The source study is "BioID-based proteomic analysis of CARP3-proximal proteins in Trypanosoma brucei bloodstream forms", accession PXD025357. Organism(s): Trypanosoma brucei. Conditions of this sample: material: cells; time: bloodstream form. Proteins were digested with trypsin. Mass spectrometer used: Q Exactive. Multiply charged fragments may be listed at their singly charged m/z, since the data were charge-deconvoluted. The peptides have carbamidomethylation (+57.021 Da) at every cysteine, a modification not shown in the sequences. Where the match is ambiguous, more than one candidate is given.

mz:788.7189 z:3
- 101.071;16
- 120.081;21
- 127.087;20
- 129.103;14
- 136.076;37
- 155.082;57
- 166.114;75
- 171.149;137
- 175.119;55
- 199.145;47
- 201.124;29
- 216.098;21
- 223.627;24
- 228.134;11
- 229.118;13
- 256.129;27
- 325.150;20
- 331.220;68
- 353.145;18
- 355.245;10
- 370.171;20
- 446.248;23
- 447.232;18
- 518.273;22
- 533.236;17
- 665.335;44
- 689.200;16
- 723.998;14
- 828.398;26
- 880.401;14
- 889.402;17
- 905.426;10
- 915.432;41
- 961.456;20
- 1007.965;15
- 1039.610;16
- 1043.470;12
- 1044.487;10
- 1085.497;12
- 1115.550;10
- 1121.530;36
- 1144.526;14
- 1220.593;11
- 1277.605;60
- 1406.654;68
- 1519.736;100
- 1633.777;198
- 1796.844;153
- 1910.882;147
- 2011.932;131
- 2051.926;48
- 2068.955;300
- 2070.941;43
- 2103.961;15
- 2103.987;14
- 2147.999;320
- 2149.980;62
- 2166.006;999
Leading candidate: TNNEYRPFVVTQSYFAGSQR
ID confidence: 90%
Elemental formula: C105H154N30O33
Error: +2.3 ppm
Share of listed intensity explained: 12%
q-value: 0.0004
Residues whose order the peaks leave open: T1-N2, N3-V9, G17-Q19
Explained peaks:
101.07	imm(Q)
120.08	imm(F)
136.08	imm(Y)
175.12	y1
216.10	b2
447.23	y4
518.27	y5
665.34	y6
828.40	y7
915.43	y8
1043.47	y9
1121.53	b9
1144.53	y10
1220.59	b10
1519.74	b13-NH3